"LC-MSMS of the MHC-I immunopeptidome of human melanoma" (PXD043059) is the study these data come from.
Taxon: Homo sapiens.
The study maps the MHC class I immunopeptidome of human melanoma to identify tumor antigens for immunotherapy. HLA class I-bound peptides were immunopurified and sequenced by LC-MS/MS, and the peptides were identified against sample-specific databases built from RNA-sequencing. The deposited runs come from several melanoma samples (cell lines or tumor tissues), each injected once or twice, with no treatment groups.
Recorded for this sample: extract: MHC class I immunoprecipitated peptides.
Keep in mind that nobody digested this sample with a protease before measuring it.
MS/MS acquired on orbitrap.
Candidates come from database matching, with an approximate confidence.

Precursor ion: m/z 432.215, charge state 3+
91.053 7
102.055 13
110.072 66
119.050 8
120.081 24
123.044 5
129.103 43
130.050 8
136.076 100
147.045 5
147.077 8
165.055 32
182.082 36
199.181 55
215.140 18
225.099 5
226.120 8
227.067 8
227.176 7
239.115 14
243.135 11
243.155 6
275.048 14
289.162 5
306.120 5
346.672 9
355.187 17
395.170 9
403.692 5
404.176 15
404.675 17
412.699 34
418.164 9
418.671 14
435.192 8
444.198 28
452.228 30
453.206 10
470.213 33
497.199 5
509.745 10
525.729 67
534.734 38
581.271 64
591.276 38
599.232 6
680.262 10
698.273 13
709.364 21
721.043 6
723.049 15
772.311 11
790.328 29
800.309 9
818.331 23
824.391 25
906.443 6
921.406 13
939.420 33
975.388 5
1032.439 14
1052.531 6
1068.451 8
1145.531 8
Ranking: {"LLEDDKENRY": "99%"}
Modifications: none
Formula: C55H87N15O21
Monoisotopic mass: 1293.6201 Da
Bonds covered: 8 of 9
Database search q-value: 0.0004
Protein: Poly [ADP-ribose] polymerase 1 (PARP1, P09874)
Location: 574-583
Measured neutral mass: 1293.623 Da
Peaks accounted for: 102.055 = imm(E) | 136.076 = imm(Y) | 182.082 = y1 | 199.181 = a2 | 215.140 = int(LE-CO) | 227.176 = b2 | 243.135 = int(LE) | 346.672 = y5-NH3++ | 355.187 = y5++ | 403.692 = y6-H2O++ | 412.699 = y6++ | 452.228 = y3 | 470.213 = y7++ | 525.729 = y8-H2O++ | 534.734 = y8++ | 581.271 = y4 | 591.276 = y9++ | 709.364 = y5 | 824.391 = y6 | 921.406 = y7-H2O | 939.420 = y7